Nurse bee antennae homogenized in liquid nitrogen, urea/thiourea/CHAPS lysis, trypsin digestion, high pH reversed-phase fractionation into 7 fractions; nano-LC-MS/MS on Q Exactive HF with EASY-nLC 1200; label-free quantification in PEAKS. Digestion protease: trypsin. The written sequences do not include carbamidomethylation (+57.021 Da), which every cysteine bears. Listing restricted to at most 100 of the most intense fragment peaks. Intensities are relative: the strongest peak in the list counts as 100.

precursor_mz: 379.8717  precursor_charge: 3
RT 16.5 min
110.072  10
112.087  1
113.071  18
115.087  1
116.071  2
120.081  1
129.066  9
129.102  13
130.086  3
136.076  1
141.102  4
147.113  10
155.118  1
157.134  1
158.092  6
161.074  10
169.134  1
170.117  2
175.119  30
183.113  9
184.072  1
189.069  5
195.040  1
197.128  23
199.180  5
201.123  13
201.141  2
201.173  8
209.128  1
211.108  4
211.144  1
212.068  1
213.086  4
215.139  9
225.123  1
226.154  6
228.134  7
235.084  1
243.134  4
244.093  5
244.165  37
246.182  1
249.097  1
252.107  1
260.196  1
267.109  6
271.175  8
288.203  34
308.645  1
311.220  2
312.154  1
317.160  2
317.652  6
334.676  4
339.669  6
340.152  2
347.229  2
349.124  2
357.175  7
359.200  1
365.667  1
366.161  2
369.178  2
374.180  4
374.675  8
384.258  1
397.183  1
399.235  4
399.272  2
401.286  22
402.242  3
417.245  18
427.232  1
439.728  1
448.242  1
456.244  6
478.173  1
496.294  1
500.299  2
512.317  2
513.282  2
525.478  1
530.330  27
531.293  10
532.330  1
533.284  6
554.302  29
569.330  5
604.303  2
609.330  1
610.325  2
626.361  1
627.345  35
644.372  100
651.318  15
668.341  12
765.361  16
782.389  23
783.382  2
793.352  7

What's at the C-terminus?
Arginine [R].

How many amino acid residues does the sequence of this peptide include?
Length: 9 residues.

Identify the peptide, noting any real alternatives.
1. EIINNHELR (secure)

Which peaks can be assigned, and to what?
175.119 y1
288.203 y2
417.245 y3
209.128 y3++
554.302 y4
668.341 y5
334.676 y5++
782.389 y6
448.242 y7++
243.134 b2
158.092 y1-NH3
271.175 y2-NH3
399.235 y3-H2O
651.318 y5-NH3
765.361 y6-NH3
439.728 y7-NH3++
225.123 b2-H2O
215.139 a2
110.072 imm(H)
112.087 imm(R-NH3)

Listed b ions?
b2.